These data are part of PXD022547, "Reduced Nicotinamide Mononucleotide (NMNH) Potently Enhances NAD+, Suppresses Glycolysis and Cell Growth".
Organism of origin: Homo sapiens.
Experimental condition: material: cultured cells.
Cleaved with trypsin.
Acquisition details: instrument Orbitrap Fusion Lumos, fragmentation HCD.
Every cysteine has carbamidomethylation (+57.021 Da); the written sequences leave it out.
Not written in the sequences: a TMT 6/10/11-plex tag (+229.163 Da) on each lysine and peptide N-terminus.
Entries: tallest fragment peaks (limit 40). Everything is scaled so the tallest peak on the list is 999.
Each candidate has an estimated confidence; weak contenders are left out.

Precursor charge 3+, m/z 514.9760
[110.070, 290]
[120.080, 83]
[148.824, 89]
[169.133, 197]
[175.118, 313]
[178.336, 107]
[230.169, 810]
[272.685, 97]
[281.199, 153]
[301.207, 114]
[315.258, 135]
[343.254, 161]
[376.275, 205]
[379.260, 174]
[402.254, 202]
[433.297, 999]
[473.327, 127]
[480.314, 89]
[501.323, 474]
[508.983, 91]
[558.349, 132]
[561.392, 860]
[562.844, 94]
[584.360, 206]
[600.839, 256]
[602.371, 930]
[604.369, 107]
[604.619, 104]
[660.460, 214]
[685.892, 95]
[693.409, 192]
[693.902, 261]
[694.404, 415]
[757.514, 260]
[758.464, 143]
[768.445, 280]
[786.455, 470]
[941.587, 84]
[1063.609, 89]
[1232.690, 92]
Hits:
1) IHTGEKPFR: 85%
2) LHTGEKPFR: 15%
Molecular formula: C65[13C]8H117N17[15N]2O17
Calculated mass: 1541.9084 Da
Share of listed intensity explained: 34%
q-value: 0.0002
Order not shown by the fragments: T3-K6, P7-F8
Fragment ions (best match): y1 at 175.118, y7 at 1063.609, y8²⁺ at 600.839, b1 at 343.254, b2 at 480.314, b6²⁺ at 562.844, b7-H2O²⁺ at 602.371, a1 at 315.258, int(EKP) at 584.360, H immonium at 110.070, F immonium at 120.080, tag ion at 230.169